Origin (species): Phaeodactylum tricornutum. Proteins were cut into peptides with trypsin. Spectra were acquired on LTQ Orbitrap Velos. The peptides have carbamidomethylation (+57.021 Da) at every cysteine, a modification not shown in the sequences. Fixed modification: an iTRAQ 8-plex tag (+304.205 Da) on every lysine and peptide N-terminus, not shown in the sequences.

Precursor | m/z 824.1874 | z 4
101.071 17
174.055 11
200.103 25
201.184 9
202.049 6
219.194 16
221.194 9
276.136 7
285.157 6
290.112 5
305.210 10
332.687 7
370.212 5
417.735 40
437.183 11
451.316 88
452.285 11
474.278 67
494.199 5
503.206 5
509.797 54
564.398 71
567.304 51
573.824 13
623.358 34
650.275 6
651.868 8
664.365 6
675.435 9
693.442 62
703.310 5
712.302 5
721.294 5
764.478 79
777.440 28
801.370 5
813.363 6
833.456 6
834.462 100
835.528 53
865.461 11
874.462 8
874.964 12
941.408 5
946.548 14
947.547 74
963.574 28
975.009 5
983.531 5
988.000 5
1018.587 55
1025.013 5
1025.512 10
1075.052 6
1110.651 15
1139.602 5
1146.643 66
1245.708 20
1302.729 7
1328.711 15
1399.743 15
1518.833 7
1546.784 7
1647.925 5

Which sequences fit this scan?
{"FDPLGLAQVGSEQTFAW[Dioxidation]FQAAELK": "high"}

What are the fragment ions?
{"y1": 451.316, "y2": 564.398, "y3": 693.442, "y4": 764.478, "y6": 963.574, "y7": 1110.651, "y8": 1328.711, "y9": 1399.743, "y15²⁺": 1025.013, "b1": 452.285, "b2": 567.304, "b3": 664.365, "b4": 777.440, "b5": 834.462, "b6": 947.547, "b7": 1018.587, "b8": 1146.643, "b9": 1245.708, "b10": 1302.729, "y3-H2O": 675.435, "y6-NH3": 946.548, "int. AQ": 200.103, "int. QVG": 285.157, "int. AW[Dioxidation]": 290.112, "int. FAW[Dioxidation]": 437.183, "int. W[Dioxidation]FQ": 494.199, "Q immonium": 101.071, "whole tag": 305.210, "y15²⁺ iso1": 1025.512}

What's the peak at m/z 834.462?
The signal at m/z 834.462 is annotated b5: the first 5 residues (FDPLG), charge 1+.

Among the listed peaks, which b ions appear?
b1, b2, b3, b4, b5, b6, b7, b8, b9 and b10.